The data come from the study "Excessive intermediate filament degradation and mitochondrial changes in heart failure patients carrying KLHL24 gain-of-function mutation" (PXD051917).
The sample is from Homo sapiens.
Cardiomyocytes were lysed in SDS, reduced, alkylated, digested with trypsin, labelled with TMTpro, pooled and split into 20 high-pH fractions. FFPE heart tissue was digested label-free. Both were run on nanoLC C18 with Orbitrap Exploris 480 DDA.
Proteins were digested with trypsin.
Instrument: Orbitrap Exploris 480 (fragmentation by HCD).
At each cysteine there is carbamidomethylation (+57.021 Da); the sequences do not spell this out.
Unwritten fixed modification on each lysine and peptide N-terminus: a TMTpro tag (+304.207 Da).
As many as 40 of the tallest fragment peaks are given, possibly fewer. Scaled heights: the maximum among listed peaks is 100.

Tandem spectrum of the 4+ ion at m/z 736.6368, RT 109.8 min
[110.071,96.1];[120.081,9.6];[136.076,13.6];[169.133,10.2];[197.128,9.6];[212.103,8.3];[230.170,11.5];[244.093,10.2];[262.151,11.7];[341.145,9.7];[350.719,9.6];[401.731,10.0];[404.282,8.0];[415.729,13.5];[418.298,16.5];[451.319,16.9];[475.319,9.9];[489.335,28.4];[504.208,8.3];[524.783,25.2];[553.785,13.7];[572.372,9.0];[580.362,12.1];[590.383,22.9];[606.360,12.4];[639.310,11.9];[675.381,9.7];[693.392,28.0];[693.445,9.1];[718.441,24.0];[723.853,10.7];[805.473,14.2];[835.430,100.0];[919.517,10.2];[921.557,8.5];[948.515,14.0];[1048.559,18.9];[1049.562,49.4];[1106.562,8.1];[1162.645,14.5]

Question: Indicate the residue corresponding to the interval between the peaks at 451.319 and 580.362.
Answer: The two peaks differ by 129.043; this matches glutamate (E), residue mass 129.043.

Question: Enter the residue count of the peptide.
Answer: 19 amino acid residues.

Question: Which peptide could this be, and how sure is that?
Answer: VAMSHFEPNEYIHYDLLEK
ID confidence: almost certain, 99%

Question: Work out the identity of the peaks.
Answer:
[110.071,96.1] immonium H;[120.081,9.6] immonium F;[136.076,13.6] immonium Y;[169.133,10.2] ?;[197.128,9.6] ?;[212.103,8.3] ?;[230.170,11.5] ?;[244.093,10.2] ?;[262.151,11.7] ?;[341.145,9.7] internal-EPN;[350.719,9.6] ?;[401.731,10.0] ?;[404.282,8.0] b1;[415.729,13.5] b5²⁺;[418.298,16.5] ?;[451.319,16.9] y1;[475.319,9.9] b2;[489.335,28.4] ?;[504.208,8.3] internal-PNEY;[524.783,25.2] ?;[553.785,13.7] b7²⁺;[572.372,9.0] ?;[580.362,12.1] y2;[590.383,22.9] ?;[606.360,12.4] b3;[639.310,11.9] ?;[675.381,9.7] b4-H2O;[693.392,28.0] b4;[693.445,9.1] y3;[718.441,24.0] ?;[723.853,10.7] b10²⁺;[805.473,14.2] ?;[835.430,100.0] ?;[919.517,10.2] ?;[921.557,8.5] y5;[948.515,14.0] ?;[1048.559,18.9] ?;[1049.562,49.4] ?;[1106.562,8.1] b7;[1162.645,14.5] ?
Likely also present: LATQSNEITIPVTFESR/3 at m/z 737.40, with y2 262.15, b2 489.34, b3 590.38, y5 639.31, b4 718.44, b5 805.47, y7 835.43, b6 919.52, y8 948.52, b7 1048.56, y9 1049.56, y10 1162.65